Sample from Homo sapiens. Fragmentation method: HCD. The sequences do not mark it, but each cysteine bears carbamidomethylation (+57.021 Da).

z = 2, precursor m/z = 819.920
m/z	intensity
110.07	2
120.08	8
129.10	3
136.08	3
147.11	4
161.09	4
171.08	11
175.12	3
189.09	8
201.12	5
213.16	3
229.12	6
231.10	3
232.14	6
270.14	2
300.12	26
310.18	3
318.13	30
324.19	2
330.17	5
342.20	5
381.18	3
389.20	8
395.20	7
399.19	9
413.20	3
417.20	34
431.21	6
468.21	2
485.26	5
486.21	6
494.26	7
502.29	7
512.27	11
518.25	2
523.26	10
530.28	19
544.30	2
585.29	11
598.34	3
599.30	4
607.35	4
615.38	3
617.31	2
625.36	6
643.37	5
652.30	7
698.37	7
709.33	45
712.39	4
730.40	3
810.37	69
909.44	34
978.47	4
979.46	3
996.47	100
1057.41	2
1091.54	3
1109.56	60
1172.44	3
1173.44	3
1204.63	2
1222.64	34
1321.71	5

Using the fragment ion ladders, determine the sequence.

Charge 2+ and m/z 819.920 put the neutral mass of the precursor at 1637.825 Da.

From the C-terminus, the y series, with water plus one proton (19.018) as its origin:
y1 175.12: +156.10 = R
y2 232.14: +57.02 = G
y3 395.20: +163.06 = Y
y4 523.26: +128.06 = Q
y5 652.30: +129.04 = E
y6 709.33: +57.03 = G
y7 810.37: +101.04 = T
y8 909.44: +99.07 = V
y9 996.47: +87.03 = S
y10 1109.56: +113.09 = L/I
y11 1222.64: +113.08 = L/I
y12 1321.71: +99.07 = V
The gap from the last y ion to the whole peptide (MH+) is 317.12, which corresponds to a gap consistent with M + W

For the b series, read from the N-terminus and start from a proton (1.007):
b2 189.09: +188.08 = a gap consistent with S + T
b3 318.13: +129.04 = E
b4 417.20: +99.07 = V
b5 530.28: +113.08 = L/I
b6 643.37: +113.09 = L/I
b7 730.40: +87.03 = S

Putting the steps together: [188.08]EVLLSVTGEQYGR. This is not a full sequence. Any L could be I.

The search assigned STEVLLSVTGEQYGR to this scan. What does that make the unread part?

The gap of 188.08 is ST, calculated 188.080.
The whole peptide comes to 1637.826 Da, against 1637.825 measured.

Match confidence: 99%
Explained peaks: 175.12 (y1) | 232.14 (y2) | 395.20 (y3) | 523.26 (y4) | 652.30 (y5) | 709.33 (y6) | 810.37 (y7) | 909.44 (y8) | 996.47 (y9) | 1109.56 (y10) | 1222.64 (y11) | 1321.71 (y12) | 189.09 (b2) | 318.13 (b3) | 417.20 (b4) | 530.28 (b5) | 643.37 (b6) | 730.40 (b7) | 978.47 (y9-H2O) | 1091.54 (y10-H2O) | 1204.63 (y11-H2O) | 171.08 (b2-H2O) | 300.12 (b3-H2O) | 399.19 (b4-H2O) | 512.27 (b5-H2O) | 625.36 (b6-H2O) | 712.39 (b7-H2O) | 161.09 (a2) | 389.20 (a4) | 502.29 (a5) | 615.38 (a6) | 201.12 (int(LS)) | 213.16 (int(VL)) | 229.12 (int(EV)) | 231.10 (int(TE)) | 324.19 (int(EVL-H2O)) | 330.17 (int(TEV)) | 342.20 (int(EVL)) | 136.08 (Imm-Y)